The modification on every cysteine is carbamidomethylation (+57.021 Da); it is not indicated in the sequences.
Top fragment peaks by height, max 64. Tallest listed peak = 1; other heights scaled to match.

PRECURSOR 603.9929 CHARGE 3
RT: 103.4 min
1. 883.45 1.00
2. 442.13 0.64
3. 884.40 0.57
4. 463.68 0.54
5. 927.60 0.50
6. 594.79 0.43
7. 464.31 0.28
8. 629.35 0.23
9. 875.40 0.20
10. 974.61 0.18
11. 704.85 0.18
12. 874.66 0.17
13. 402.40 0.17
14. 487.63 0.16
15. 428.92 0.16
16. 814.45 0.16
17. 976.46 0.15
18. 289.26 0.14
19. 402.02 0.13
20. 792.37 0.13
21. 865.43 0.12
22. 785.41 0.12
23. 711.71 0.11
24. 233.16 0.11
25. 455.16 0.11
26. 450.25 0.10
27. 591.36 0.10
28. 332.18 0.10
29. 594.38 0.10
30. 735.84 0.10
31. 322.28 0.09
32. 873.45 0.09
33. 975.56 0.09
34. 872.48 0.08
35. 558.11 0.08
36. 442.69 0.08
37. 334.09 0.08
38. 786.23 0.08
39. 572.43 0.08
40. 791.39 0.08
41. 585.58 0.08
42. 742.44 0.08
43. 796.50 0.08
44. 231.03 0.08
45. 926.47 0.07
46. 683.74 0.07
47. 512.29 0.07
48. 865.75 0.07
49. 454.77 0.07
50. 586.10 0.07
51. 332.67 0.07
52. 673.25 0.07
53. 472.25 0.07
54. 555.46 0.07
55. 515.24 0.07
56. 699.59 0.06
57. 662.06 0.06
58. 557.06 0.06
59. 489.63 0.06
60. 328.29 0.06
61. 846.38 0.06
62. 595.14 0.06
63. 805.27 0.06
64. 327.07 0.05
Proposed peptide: LLGLGSEDVPEANLLNR (prob. 99%)
Chemical formula: C78H132N22O27
Share of listed intensity explained: 19%
Protein's organism: Prymnesium parvum
Observed mass: 1808.957 Da
Interpreted peaks: 463.68 -> y8^2, 629.35 -> y5, 704.85 -> b14^2, 402.40 -> y3, 289.26 -> y2, 792.37 -> y15^2, 785.41 -> b8, 591.36 -> b12^2, 442.69 -> b9^2, 926.47 -> y8, 515.24 -> y4

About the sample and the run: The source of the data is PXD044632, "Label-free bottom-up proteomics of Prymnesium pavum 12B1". Species: Prymnesium parvum. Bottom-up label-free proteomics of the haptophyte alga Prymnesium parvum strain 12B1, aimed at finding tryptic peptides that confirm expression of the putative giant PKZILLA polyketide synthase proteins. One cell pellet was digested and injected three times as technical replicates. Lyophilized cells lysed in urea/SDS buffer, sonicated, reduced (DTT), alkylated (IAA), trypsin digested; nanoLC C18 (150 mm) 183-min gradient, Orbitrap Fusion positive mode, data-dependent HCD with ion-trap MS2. Recorded for this sample: strain: 12B1; material: lyophilized cell pellet; extract: tryptic peptides (urea/SDS lysate). The digest was prepared with trypsin. Tandem mass spectra were obtained on Orbitrap Fusion by means of CID fragmentation. Fragment masses are of low resolution, good to about 0.5 m/z.